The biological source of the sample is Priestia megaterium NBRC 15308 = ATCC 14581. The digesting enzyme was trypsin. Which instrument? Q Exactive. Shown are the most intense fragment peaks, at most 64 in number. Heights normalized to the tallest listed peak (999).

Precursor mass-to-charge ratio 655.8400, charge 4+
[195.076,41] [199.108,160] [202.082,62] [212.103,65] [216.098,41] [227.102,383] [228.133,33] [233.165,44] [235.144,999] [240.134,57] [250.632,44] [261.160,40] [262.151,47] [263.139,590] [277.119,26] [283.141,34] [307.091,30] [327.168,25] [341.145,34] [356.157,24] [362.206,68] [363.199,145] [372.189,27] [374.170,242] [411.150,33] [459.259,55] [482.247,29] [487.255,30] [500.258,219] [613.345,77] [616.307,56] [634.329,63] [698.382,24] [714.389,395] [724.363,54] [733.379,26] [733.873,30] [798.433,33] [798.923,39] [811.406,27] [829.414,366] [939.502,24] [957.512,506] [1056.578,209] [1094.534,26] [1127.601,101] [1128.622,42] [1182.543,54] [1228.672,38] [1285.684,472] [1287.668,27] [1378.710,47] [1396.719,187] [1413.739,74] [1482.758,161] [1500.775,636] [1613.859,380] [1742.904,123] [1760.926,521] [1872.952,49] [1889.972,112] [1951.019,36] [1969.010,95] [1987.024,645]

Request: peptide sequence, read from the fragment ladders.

From precursor m/z 655.8400 and charge 4+, the neutral mass comes to 2619.331 Da.

The y ladder begins at 19.018 (water plus a proton) and is read from the C-terminus:
y2 262.151: +243.133 = a gap that may be D + K, or R + S (this step gives no order)
y3 363.199: +101.048 = T
y4 500.258: +137.059 = H
y5 613.345: +113.087 = L/I
y6 714.389: +101.044 = T
y7 829.414: +115.025 = D
y8 957.512: +128.098 = K
y9 1056.578: +99.066 = V
y11 1228.672: +172.094 = a gap that may be A + T (this step gives no order)
y12 1285.684: +57.012 = G
y13 1413.739: +128.055 = Q
y14 1500.775: +87.036 = S
y15 1613.859: +113.084 = L/I
y16 1760.926: +147.067 = F
y17 1889.972: +129.046 = E
y18 1987.024: +97.052 = P
Step from the last y ion to MH+: 633.31 = a gap, not read here

We read the b series from the N-terminus, starting from a proton (1.007):
b2 263.139: +262.132 = a gap that may be V + Y (this step gives no order)
b3 362.206: +99.067 = V

Between the cleavages of b 362.206 and y 1987.024, by the precursor mass: 272.12 = a gap, not read here

The steps fix <gap 262.132>V<gap 272.12>PEFLSQG<gap 172.094>VKDTLHT<gap 243.133>, where a mass stands for residues that they leave open. Read L as L or I.

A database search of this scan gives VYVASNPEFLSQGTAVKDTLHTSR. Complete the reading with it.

The gap of 262.132 is VY, calculated 262.132.
The gap of 272.12 is ASN, calculated 272.112.
The gap of 172.094 is TA, calculated 172.085.
The gap of 243.133 is SR, calculated 243.133.
Calculated mass 2619.329 Da; observed 2619.331 Da.

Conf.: 99%
Ion assignments: 199.11 is int PE-CO, 202.08 is int SN, 212.10 is int NP, 216.10 is int SQ, 227.10 is int PE, 233.17 is int FL-CO, 235.14 is a2, 250.63 is y4 2+, 261.16 is int FL, 262.15 is y2, 263.14 is b2, 277.12 is int EF, 341.15 is int NPE, 356.16 is int PEF-H2O, 362.21 is b3, 363.20 is y3, 372.19 is int VASN, 374.17 is int PEF, 482.25 is y4-H2O, 487.26 is int PEFL, 500.26 is y4, 613.35 is y5, 616.31 is b6-H2O, 714.39 is y6, 798.43 is y15-H2O 2+, 798.92 is y15-NH3 2+, 811.41 is y7-H2O, 829.41 is y7, 939.50 is y8-H2O, 957.51 is y8, 1056.58 is y9, 1228.67 is y11, 1285.68 is y12, 1396.72 is y13-NH3, 1413.74 is y13, 1482.76 is y14-H2O, 1500.78 is y14, 1613.86 is y15, 1742.90 is y16-H2O, 1760.93 is y16, 1872.95 is y17-NH3, 1889.97 is y17, 1969.01 is y18-H2O, 1987.02 is y18